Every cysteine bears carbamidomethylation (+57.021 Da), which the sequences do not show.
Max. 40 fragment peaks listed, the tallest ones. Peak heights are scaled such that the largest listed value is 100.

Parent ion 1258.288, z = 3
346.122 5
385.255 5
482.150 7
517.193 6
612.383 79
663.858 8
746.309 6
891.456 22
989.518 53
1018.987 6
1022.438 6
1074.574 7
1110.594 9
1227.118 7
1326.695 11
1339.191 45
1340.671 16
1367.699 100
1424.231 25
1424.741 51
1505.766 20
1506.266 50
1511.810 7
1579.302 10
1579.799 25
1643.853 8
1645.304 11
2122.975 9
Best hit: VGNSEEFYLGPETMAGLPVGPSVDTGGRDLDGGLPIR
Chance of being right: 90%
Other possibilities: none
Chemical formula: C164H258N44O56S | Calculated mass: 3771.8414 Da | Backbone bonds with an ion: 11 of 36
Peak annotations: y28++ at 1367.699; y6+ at 612.383; y20++ at 989.518; y29++ M+1 at 1424.741; y30++ M+1 at 1506.266; y27++ at 1339.191; y31++ M+1 at 1579.799; y29++ at 1424.231; y18++ at 891.456; y30++ at 1505.766; y13+ at 1326.695; y31++ at 1579.302; y13++ at 663.858; y22++ at 1074.574; b9-NH3+ at 1022.438; b7-NH3+ at 746.309; y3+ at 385.255; internal SEE at 346.122

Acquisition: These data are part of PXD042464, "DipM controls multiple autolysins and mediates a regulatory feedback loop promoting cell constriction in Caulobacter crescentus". The sample was prepared from Caulobacter vibrioides. Experimental condition: strain: NA1000 derivative; material: cells; extract: anti-FLAG co-immunoprecipitation after formaldehyde crosslinking. The digestion used trypsin. Measured on Q Exactive Plus (HCD).